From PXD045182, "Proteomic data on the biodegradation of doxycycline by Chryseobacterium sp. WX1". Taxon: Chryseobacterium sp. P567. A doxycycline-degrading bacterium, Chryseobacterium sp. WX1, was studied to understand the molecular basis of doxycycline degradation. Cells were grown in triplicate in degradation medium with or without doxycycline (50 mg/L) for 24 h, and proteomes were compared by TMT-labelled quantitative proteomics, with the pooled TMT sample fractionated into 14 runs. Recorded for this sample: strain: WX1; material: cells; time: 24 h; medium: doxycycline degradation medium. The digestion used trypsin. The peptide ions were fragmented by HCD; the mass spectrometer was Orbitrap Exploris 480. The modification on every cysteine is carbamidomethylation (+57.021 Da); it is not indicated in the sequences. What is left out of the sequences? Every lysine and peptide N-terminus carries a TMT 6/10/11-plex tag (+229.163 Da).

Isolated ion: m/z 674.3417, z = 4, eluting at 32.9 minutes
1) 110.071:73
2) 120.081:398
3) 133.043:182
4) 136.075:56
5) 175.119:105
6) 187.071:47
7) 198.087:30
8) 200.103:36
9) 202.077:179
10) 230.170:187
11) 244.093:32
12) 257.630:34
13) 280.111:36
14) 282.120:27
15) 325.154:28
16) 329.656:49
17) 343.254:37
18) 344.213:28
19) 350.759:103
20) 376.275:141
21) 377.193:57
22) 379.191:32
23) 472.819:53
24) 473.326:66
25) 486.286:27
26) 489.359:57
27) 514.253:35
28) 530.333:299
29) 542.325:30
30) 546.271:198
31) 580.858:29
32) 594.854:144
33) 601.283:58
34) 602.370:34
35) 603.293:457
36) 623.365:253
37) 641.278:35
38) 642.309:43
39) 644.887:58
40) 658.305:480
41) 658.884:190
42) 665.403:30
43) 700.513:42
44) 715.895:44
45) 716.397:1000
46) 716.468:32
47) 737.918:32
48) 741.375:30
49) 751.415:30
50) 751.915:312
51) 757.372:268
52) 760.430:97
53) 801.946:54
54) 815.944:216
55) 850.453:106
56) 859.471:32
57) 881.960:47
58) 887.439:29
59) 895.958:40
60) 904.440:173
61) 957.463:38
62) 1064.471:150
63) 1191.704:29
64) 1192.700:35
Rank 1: IKPFDEGADAQCFVGSHW(ox)R 90%
Chemical formula: C115[13C]8H182N30[15N]2O34S
Calculated mass: 2693.3426 Da
Share of listed intensity explained: 71%
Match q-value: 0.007
Fragment assignments: 110.071 = Imm-H; 120.081 = Imm-F; 133.043 = Imm-C(cam); 175.119 = y1; 187.071 = int. EG; 200.103 = int. AQ; 230.170 = tag ion; 244.093 = int. GAD; 257.630 = y3^2+; 282.120 = int. GSH; 329.656 = y5^2+; 343.254 = b1; 350.759 = b2^2+; 377.193 = y2; 379.191 = y6^2+; 472.819 = b4^2+; 514.253 = y3; 530.333 = b5^2+; 594.854 = b6^2+; 601.283 = y4; 623.365 = b7^2+; 641.278 = y5-NH3; 658.305 = y5; 658.884 = b8^2+; 700.513 = b2; 716.397 = b9^2+; 751.915 = b10^2+; 757.372 = y6; 815.944 = b11^2+; 887.439 = b12-NH3^2+; 895.958 = b12^2+; 904.440 = y7; 1064.471 = y8